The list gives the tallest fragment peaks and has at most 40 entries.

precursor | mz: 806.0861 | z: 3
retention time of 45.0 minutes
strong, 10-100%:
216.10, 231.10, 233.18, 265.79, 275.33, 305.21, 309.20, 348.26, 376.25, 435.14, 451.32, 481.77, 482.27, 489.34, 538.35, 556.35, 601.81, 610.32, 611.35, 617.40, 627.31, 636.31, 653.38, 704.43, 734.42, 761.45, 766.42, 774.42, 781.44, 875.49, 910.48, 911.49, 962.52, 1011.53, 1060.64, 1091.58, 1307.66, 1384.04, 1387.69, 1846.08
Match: (+304.21)-ALQSGNSQESVTEQDSK(+304.21)
Reliability: 0.99
Theoretical neutral mass: 2415.2375 Da
Intensity explained: 58%
Cleavages seen: 13 of 16
Specificity: one end was not made by the enzyme
Assigned peaks:
| m/z | ion |
|---|---|
| 216.10 | int. QS |
| 231.10 | int. TE |
| 305.21 | intact tag |
| 348.26 | a1 |
| 376.25 | b1 |
| 451.32 | y1 |
| 489.34 | b2 |
| 538.35 | y2 |
| 617.40 | b3 |
| 653.38 | y3 |
| 704.43 | b4 |
| 761.45 | b5 |
| 781.44 | y4 |
| 875.49 | b6 |
| 910.48 | y5 |
| 962.52 | b7 |
| 1011.53 | y6 |

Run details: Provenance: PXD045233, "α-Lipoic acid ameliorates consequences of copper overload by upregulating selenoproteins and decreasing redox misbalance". The material is from Mus musculus. Sample conditions: strain: 3T3-L1; material: preadipocytes; method: TMTpro labelling, no fractionation. Enzyme: trypsin. For these spectra the fragmentation method was HCD.